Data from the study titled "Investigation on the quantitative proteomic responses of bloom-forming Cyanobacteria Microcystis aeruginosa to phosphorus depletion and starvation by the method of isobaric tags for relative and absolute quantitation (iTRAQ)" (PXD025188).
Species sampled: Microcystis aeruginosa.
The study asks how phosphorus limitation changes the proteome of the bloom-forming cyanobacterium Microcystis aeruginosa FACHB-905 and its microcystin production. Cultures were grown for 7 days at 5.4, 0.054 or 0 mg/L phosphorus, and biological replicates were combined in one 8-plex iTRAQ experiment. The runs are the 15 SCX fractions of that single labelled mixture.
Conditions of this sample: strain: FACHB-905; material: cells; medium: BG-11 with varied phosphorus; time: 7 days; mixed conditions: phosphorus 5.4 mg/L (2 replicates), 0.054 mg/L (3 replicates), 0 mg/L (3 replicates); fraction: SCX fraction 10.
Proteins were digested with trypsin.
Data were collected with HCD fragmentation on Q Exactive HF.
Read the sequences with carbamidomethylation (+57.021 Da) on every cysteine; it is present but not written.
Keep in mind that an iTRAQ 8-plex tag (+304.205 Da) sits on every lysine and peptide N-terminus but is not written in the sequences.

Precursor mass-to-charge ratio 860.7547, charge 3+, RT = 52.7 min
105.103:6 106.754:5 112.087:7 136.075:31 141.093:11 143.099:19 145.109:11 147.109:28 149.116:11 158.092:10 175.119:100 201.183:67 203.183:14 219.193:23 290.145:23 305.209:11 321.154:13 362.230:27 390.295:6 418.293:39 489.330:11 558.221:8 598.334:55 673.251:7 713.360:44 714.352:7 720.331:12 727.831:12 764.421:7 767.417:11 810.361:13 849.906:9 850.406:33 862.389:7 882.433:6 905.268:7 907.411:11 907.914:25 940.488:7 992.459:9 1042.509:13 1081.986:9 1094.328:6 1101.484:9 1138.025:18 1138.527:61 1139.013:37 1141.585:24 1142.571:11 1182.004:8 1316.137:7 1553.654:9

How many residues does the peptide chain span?
Residues: 19.

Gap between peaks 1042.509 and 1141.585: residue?
Taking the difference yields 99.076, in agreement with valine (V), residue mass 99.068.

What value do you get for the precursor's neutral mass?
2579.242 Da, which is the difference m/z − 1.00728 multiplied by 3.

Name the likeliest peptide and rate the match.
LAYDDGRDNDVTIDDLFYR
Confidence: firm, 99%

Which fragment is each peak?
{"175.12": "y1", "598.33": "y4", "713.36": "y5", "1042.51": "y8", "1141.59": "y9", "849.91": "y14++", "907.41": "y15++", "1081.99": "y18++", "418.29": "b1", "489.33": "b2", "767.42": "b4", "882.43": "b5", "720.33": "b10++", "158.09": "y1-NH3", "321.15": "y2-NH3", "810.36": "y6-H2O", "390.30": "a1", "112.09": "Imm-R-NH3", "136.08": "Imm-Y", "305.21": "cleaved tag"}

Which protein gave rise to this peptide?
Porin type major outer membrane protein (MAE_27990, B0JJH9), residues 269 to 287.

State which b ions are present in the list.
b1, b2, b4, b5 and b10.

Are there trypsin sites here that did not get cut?
The peptide has 1, after R7.